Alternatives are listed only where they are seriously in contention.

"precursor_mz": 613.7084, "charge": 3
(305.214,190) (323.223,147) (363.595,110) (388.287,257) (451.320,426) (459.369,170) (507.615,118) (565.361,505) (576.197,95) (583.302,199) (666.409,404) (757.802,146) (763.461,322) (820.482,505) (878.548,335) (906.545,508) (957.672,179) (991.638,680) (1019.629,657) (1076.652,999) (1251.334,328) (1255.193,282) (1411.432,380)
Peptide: [TMTpro]-RFVAGALGPTNK[TMTpro]
Confidence: confident
Precursor error: +0.6 ppm | Matched intensity: 70% | Bond coverage: 6 of 11 | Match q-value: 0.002 | Residues the ladder does not order: R1-A6
Assignments: y1 (451.320), y2 (565.361), y3 (666.409), y4 (763.461), y5 (820.482), b6 (906.545), b7 (1019.629), b8 (1076.652), a6 (878.548), a7 (991.638), cleaved tag (305.214)

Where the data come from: This one is from Homo sapiens. Recorded for this sample: run type: fraction series; extract: whole proteome (no phospho-enrichment); tmt channels: vehicle (DMSO) or ALK inhibitor (AL1), monoculture or coculture with fibroblasts, 4 replicates each; fraction: 02. The enzyme used for digestion was trypsin. Measured on Q Exactive.